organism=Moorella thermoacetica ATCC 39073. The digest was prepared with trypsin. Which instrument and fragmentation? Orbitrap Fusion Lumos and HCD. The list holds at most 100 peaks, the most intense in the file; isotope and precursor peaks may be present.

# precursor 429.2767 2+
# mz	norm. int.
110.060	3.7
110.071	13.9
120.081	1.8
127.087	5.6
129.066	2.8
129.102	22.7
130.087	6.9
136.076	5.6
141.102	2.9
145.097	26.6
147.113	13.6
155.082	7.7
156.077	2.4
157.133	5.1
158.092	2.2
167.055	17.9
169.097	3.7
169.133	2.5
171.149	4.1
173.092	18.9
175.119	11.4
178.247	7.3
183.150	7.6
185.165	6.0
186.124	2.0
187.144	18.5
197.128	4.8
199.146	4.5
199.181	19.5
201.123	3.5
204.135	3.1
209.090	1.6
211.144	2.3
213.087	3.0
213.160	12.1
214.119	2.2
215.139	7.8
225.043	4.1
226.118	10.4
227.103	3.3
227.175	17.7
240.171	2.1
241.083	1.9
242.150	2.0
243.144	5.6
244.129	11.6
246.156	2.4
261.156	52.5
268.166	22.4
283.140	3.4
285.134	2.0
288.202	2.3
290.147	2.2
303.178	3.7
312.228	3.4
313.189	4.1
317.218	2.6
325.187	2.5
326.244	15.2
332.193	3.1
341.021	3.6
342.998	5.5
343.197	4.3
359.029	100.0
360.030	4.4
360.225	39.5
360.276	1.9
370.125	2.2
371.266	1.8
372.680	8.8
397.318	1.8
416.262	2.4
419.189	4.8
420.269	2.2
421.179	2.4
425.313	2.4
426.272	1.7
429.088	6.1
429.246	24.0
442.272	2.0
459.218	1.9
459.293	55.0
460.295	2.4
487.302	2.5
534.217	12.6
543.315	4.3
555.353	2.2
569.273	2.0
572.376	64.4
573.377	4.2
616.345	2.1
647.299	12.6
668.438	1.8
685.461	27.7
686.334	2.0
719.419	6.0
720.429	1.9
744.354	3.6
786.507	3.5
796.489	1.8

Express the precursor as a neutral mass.
Using (m/z − 1.00728) × 2, the mass is 856.539 Da.

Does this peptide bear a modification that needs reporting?
No reportable modification.

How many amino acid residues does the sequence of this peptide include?
Residues: 8.

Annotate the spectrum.
ion	m/z
y_1	147.113
y_2	261.156
y_3	360.225
y_4	459.293
y_5	572.376
y_6	685.461
y_7	786.507
b_2	173.092
y_1-H2O	129.102
y_1-NH3	130.087
y_2-H2O	243.144
y_2-NH3	244.129
y_3-NH3	343.197
y_5-NH3	555.353
y_6-NH3	668.438
b_2-H2O	155.082
b_3-H2O	268.166
a_2	145.097
prec-H2O 2+	420.269
int. VV-CO	171.149
int. IV-CO	185.165
int. VN-CO	186.124
int. TI-CO	187.144
int. TI-H2O	197.128
int. VV	199.146
int. II-CO	199.181
int. IV	213.160
int. VN	214.119
int. TI	215.139
int. II	227.175
int. IVV	312.228
int. VVN	313.189
int. IIV	326.244
int. IIVV	425.313
int. IVVN	426.272
y_4 13C	460.295
y_5 13C	573.377

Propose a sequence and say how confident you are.
ATIIVVNK 99%

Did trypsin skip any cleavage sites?
No, none.